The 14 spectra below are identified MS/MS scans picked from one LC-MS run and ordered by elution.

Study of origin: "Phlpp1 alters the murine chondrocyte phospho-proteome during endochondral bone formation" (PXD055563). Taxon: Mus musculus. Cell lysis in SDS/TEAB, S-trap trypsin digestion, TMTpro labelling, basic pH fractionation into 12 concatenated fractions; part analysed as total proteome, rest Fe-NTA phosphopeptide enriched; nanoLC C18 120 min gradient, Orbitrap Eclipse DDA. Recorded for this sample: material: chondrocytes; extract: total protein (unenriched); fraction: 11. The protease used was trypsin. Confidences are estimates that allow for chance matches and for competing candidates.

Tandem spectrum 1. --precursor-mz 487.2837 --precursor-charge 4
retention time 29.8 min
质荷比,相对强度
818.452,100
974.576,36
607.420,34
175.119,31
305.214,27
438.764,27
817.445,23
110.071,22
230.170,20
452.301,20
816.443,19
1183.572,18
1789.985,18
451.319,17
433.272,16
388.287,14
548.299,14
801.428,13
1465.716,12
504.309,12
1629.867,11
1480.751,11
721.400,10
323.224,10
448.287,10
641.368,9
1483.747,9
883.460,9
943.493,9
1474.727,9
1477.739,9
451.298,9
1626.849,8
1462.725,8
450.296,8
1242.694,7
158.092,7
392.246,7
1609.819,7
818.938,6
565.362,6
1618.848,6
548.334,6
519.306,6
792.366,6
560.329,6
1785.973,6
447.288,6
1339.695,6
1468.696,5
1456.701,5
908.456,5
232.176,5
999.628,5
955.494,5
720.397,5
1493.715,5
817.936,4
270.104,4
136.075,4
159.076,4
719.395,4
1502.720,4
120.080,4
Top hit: [TMTpro]-QDEDK[TMTpro]DK[TMTpro]R - fairly high
Fragment annotation: 158.092 y1-NH3, 175.119 y1, 305.214 tag ion, 433.272 b1, 548.299 b2, 607.420 y2, 792.366 b4, 1339.695 b6

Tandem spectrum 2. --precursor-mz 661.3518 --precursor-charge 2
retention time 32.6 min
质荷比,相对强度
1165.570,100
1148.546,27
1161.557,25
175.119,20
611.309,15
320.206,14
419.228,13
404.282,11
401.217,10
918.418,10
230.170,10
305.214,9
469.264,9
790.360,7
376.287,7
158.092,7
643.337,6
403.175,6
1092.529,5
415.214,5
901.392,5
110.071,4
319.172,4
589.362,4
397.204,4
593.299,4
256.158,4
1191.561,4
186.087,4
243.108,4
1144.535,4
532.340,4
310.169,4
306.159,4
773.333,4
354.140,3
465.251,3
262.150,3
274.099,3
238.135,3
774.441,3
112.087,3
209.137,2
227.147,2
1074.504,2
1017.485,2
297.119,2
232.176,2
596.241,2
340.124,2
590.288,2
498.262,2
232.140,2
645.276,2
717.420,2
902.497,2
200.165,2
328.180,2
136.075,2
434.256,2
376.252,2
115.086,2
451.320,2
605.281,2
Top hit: [TMTpro]-VQGAGGQNMR - high
Fragment annotation: 112.087 immonium R-NH3, 158.092 y1-NH3, 175.119 y1, 186.087 GAG internal, 243.108 GGQ internal, 305.214 tag ion, 306.159 y2, 376.287 a1, 403.175 y3-NH3, 404.282 b1, 532.340 b2, 589.362 b3, 605.281 y5, 645.276 y6-NH3, 717.420 b5, 773.333 y8-NH3, 774.441 b6, 790.360 y8, 901.392 y9-NH3, 902.497 b7, 918.418 y9

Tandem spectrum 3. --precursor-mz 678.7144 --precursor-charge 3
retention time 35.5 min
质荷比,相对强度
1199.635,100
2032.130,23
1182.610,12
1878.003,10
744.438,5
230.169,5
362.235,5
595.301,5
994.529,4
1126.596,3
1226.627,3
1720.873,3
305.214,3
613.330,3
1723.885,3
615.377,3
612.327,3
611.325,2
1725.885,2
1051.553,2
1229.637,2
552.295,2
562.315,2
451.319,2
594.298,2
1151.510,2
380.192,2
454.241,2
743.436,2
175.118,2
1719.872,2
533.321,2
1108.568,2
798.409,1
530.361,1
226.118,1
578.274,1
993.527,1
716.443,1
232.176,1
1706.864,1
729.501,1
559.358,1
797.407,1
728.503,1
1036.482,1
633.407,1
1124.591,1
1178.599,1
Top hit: [TMTpro]-GAEQSGSDDK[TMTpro]K[TMTpro] - fairly high
Fragment annotation: 305.214 tag ion, 362.235 b1, 451.319 y1, 562.315 b3, 1036.482 b8, 1151.510 b9

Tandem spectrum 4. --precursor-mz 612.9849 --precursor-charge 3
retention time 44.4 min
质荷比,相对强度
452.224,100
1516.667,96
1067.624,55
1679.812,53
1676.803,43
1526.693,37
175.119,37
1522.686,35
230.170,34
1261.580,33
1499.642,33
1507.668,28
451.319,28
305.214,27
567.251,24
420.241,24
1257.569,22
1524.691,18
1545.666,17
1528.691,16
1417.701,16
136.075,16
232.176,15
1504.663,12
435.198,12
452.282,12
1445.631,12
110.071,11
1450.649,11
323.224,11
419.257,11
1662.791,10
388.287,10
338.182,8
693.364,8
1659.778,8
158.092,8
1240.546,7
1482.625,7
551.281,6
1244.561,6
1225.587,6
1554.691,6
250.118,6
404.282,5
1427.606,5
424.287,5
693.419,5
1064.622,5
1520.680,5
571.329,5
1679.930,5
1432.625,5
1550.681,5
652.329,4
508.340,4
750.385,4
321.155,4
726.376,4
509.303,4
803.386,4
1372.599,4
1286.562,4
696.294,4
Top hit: [TMTpro]-DMTGK[TMTpro]EDNYR - high
Fragment annotation: 136.075 immonium Y, 158.092 y1-NH3, 175.119 y1, 305.214 tag ion, 321.155 y2-NH3, 338.182 y2, 420.241 b1, 435.198 y3-NH3, 452.224 y3, 551.281 b2, 567.251 y4, 571.329 b5²⁺, 652.329 b3, 693.364 b7²⁺, 696.294 y5, 750.385 b8²⁺, 1417.701 y9

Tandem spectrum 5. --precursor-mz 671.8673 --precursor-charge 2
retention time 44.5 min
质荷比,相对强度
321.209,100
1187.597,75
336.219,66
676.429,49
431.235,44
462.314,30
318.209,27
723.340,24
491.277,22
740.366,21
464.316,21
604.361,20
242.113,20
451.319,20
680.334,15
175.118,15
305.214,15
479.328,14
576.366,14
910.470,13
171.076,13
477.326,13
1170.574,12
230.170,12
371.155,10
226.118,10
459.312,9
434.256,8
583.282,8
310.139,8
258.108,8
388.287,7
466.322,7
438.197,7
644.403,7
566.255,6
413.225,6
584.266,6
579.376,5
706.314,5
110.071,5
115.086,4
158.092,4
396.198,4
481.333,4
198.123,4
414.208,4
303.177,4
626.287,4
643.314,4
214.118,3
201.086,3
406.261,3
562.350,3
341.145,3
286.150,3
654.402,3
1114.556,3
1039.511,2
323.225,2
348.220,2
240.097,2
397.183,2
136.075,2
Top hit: [Acetyl]-AGAEAPQPQK[TMTpro] - fairly high
Fragment annotation: 171.076 b2, 214.118 a3, 242.113 b3, 305.214 tag ion, 371.155 b4, 451.319 y1, 562.350 y2-NH3, 579.376 y2, 676.429 y3
Probably co-isolated: [TMTpro]-EGIPPDQQR [z=2] - 175.118 y1, 303.177 y2, 431.235 y3, 491.277 b2, 604.361 b3, 643.314 y5, 740.366 y6, 910.470 y8

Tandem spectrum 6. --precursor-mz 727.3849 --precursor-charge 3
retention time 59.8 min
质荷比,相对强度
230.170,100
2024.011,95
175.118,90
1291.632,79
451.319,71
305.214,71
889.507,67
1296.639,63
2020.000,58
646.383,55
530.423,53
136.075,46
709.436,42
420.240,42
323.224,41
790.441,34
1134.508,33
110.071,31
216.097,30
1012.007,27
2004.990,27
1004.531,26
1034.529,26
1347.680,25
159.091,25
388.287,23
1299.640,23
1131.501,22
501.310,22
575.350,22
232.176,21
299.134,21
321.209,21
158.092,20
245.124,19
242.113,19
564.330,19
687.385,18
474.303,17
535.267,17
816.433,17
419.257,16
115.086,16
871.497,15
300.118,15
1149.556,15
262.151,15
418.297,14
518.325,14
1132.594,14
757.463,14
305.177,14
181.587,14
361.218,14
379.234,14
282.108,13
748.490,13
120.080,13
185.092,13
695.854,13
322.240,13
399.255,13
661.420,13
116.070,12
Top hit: [TMTpro]-GRWESQQDVSQTLVSR - high
Fragment annotation: 158.092 y1-NH3, 159.091 immonium W, 175.118 y1, 245.124 y2-NH3, 262.151 y2, 305.214 tag ion, 361.218 y3, 474.303 y4, 501.310 b2-NH3, 575.350 y5, 687.385 b3-NH3, 695.854 b9²⁺, 790.441 y7, 816.433 b4-NH3, 871.497 y8-H2O, 889.507 y8, 1004.531 y9, 1132.594 y10, 1291.632 b8, 1347.680 y12

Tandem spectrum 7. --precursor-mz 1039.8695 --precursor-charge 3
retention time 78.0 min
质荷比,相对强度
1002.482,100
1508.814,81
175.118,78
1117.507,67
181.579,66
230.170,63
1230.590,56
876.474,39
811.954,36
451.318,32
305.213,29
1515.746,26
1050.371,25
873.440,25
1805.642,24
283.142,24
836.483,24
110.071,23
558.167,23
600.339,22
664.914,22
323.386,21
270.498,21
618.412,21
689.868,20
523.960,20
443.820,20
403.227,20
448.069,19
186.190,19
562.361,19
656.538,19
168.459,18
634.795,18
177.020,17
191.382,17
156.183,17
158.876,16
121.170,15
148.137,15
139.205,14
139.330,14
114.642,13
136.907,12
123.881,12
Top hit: [TMTpro]-GEK[TMTpro]EQQEAIEHIDEVQNEIDR - fairly high
Fragment annotation: 110.071 immonium H, 175.118 y1, 305.213 tag ion, 403.227 y3, 873.440 y7, 1002.482 y8, 1117.507 y9, 1230.590 y10, 1508.814 b8

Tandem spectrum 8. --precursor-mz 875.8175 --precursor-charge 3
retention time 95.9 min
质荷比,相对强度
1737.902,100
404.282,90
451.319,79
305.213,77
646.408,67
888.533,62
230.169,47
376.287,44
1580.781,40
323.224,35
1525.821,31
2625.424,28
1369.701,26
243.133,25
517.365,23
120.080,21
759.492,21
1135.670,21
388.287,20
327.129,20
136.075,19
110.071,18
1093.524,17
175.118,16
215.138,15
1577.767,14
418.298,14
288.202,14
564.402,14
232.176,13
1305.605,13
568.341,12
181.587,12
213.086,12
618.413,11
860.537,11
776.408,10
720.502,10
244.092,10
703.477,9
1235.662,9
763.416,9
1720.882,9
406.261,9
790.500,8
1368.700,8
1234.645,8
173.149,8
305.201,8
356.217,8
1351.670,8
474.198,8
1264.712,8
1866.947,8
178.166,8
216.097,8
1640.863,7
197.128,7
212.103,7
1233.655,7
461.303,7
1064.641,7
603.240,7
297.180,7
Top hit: [TMTpro]-VLELEPDNFEATNELRK[TMTpro] - high
Fragment annotation: 120.080 immonium F, 213.086 PD internal, 215.138 LE-CO internal, 216.097 TN internal, 243.133 LE internal, 244.092 NE internal, 305.213 tag ion, 327.129 PDN internal, 356.217 LEL internal, 376.287 a1, 404.282 b1, 451.319 y1, 474.198 PDNF internal, 517.365 b2, 568.341 y7²⁺, 603.240 PDNFE internal, 618.413 a3, 646.408 b3, 703.477 y3-NH3, 720.502 y3, 759.492 b4, 763.416 y10²⁺, 860.537 a5, 888.533 b5, 1064.641 y6, 1135.670 y7, 1264.712 y8, 1525.821 y10, 1640.863 y11, 1720.882 y12-NH3, 1737.902 y12, 1866.947 y13, 2625.424 precursor

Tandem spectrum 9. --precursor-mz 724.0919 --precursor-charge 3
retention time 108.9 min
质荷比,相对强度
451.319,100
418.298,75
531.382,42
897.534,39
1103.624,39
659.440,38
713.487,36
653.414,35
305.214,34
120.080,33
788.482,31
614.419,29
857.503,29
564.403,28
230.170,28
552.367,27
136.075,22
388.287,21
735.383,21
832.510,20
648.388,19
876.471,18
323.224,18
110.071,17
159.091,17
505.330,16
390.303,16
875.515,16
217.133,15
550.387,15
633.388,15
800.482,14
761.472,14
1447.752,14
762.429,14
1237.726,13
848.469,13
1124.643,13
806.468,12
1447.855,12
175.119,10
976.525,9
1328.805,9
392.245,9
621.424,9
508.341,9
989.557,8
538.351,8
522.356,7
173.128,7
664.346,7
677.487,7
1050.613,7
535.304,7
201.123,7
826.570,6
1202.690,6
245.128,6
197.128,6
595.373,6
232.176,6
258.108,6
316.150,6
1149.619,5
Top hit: [TMTpro]-ILQESIDVAPFTTK[TMTpro] - high
Fragment annotation: 120.080 immonium F, 173.128 SI-CO internal, 201.123 SI internal, 217.133 PF-CO internal, 245.128 PF internal, 258.108 QE internal, 305.214 tag ion, 316.150 SID internal, 390.303 a1, 418.298 b1, 451.319 y1, 531.382 b2, 552.367 y2, 653.414 y3, 659.440 b3, 788.482 b4, 800.482 y4, 857.503 b5-H2O, 875.515 b5, 897.534 y5, 1050.613 y7-NH3, 1103.624 b7, 1202.690 b8

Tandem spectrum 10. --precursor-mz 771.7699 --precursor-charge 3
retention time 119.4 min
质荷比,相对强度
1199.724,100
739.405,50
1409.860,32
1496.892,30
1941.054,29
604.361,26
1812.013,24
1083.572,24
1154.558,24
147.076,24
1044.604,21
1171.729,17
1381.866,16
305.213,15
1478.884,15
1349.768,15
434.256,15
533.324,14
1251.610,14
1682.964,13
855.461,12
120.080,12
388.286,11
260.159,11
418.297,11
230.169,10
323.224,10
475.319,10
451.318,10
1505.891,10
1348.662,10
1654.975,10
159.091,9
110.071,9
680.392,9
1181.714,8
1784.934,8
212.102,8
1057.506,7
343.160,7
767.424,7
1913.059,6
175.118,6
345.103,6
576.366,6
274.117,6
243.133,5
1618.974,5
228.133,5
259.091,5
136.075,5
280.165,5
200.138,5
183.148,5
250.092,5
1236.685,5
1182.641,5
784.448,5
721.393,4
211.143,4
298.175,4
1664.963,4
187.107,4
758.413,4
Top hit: [TMTpro]-EVFSK[TMTpro]PISWEELLQ - high
Fragment annotation: 120.080 immonium F, 147.076 y1, 159.091 immonium W, 183.148 PI-CO internal, 211.143 PI internal, 243.133 y2-NH3, 259.091 EE internal, 260.159 y2, 274.117 SW internal, 280.165 PIS-H2O internal, 298.175 PIS internal, 305.213 tag ion, 434.256 b1, 533.324 b2, 680.392 b3, 767.424 b4, 1171.729 a5, 1181.714 b5-H2O, 1199.724 b5, 1381.866 a7, 1409.860 b7, 1478.884 b8-H2O, 1496.892 b8, 1654.975 a9, 1664.963 b9-H2O, 1682.964 b9, 1812.013 b10, 1913.059 a11, 1941.054 b11

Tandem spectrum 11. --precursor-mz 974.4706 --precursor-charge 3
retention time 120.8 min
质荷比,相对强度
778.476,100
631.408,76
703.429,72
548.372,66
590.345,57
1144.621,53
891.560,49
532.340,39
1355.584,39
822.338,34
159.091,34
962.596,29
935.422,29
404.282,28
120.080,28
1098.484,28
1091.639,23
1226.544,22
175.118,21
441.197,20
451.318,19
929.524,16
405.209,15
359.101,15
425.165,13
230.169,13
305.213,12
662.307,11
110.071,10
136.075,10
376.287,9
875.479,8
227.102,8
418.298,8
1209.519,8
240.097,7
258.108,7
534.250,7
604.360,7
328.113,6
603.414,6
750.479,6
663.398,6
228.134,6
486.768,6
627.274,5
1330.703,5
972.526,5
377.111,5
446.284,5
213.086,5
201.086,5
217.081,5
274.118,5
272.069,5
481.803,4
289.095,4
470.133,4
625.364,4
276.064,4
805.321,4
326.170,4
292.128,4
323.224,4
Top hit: [TMTpro]-VQVFLAEC[Carbamidomethyl]DTVEQYIC[Carbamidomethyl]QETER - high
Fragment annotation: 120.080 immonium F, 136.075 immonium Y, 175.118 y1, 201.086 AE internal, 217.081 DT internal, 228.134 QV internal, 240.097 EQ-H2O internal, 258.108 EQ internal, 276.064 C[Carbamidomethyl]D internal, 289.095 C[Carbamidomethyl]Q internal, 292.128 QY internal, 305.213 tag ion, 359.101 C[Carbamidomethyl]DT-H2O internal, 376.287 a1, 377.111 C[Carbamidomethyl]DT internal, 404.282 b1, 405.209 y3, 532.340 b2, 534.250 y4, 603.414 a3, 631.408 b3, 662.307 y5, 750.479 a4, 778.476 b4, 822.338 y6, 891.560 b5, 935.422 y7, 962.596 b6, 1091.639 b7, 1098.484 y8, 1209.519 y9-NH3, 1226.544 y9, 1355.584 y10
Probably co-isolated: [TMTpro]-GLDIPEVDWIVQYDPPDDPK[TMTpro] [z=3] - 451.318 y1, 548.372 y2, 590.345 b3, 663.398 y3, 703.429 b4, 875.479 y5, 929.524 b6, 972.526 y6

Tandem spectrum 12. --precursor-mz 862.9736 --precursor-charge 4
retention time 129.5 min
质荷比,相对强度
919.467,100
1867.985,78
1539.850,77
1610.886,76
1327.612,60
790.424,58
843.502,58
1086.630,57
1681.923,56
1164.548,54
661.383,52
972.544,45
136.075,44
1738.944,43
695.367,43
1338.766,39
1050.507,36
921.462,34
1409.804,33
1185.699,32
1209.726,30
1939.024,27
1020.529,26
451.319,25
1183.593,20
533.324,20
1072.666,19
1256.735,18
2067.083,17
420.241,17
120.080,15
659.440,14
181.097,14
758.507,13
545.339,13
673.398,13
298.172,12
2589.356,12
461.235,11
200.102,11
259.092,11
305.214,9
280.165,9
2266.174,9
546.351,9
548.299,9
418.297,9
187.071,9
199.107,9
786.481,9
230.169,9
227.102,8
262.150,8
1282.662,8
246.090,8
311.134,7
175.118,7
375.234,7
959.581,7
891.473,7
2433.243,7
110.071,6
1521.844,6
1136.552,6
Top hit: [TMTpro]-LQLVGSGLHEAEAAGEAQQAVLEGLQGLLSR - high
Fragment annotation: 110.071 immonium H, 175.118 y1, 200.102 AAG internal, 262.150 y2, 305.214 tag ion, 375.234 y3, 418.297 b1, 545.339 y5, 546.351 b2, 659.440 b3, 673.398 y6, 758.507 b4, 786.481 y7, 843.502 y8, 959.581 b7, 972.544 y9, 1020.529 y20²⁺, 1072.666 b8, 1209.726 b9, 1338.766 b10, 1409.804 b11, 2589.356 b23-NH3

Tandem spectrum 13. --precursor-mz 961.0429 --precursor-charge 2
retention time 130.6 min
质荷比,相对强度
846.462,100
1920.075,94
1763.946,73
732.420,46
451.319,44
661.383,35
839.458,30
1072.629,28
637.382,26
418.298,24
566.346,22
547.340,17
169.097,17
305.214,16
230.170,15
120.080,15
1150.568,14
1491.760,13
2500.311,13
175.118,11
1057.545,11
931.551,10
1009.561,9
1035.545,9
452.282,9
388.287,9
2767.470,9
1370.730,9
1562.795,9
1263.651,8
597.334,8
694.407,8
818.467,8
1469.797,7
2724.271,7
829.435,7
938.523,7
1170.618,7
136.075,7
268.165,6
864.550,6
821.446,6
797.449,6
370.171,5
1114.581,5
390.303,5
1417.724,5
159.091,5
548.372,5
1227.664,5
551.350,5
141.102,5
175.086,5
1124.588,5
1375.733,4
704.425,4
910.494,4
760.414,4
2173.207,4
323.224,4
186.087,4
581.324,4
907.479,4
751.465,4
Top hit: [TMTpro]-FVSILMESIPLPDR - fairly high
Fragment annotation: 120.080 immonium F, 175.118 y1, 305.214 tag ion, 370.171 y3-NH3, 452.282 b1, 551.350 b2, 597.334 y5, 751.465 b4, 797.449 y7, 864.550 b5, 1170.618 y10, 1370.730 y12, 1469.797 y13

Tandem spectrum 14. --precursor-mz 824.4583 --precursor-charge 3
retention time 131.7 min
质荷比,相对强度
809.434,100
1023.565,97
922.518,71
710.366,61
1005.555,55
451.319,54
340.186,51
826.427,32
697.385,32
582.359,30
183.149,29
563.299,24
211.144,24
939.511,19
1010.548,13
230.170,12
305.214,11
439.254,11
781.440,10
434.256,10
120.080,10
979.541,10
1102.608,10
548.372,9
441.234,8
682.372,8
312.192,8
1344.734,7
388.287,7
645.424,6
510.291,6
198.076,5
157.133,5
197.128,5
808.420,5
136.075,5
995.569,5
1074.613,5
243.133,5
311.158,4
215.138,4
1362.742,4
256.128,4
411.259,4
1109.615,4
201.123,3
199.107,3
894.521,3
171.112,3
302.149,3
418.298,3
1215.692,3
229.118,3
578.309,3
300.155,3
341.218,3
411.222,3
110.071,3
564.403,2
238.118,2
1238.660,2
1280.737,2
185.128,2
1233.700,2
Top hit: [TMTpro]-EEFVLTPIEVAIEDMK[TMTpro] - high
Fragment annotation: 120.080 immonium F, 157.133 AI-CO internal, 171.112 VA internal, 183.149 PI-CO internal, 185.128 AI internal, 197.128 LT-H2O internal, 199.107 TP internal, 201.123 EV-CO internal, 211.144 PI internal, 215.138 LT internal, 229.118 EV internal, 243.133 IE internal, 300.155 EVA internal, 305.214 tag ion, 312.192 LTP internal, 340.186 PIE internal, 411.259 VLTP internal, 434.256 b1, 439.254 PIEV internal, 441.234 TPIE internal, 451.319 y1, 510.291 PIEVA internal, 563.299 b2, 582.359 y2, 682.372 a3, 697.385 y3, 710.366 b3, 781.440 a4, 808.420 y4-H2O, 809.434 b4, 826.427 y4, 894.521 a5, 922.518 b5, 939.511 y5, 995.569 a6, 1005.555 b6-H2O, 1010.548 y6, 1023.565 b6, 1102.608 b7-H2O, 1109.615 y7, 1215.692 b8-H2O, 1233.700 b8, 1238.660 y8, 1344.734 b9-H2O, 1362.742 b9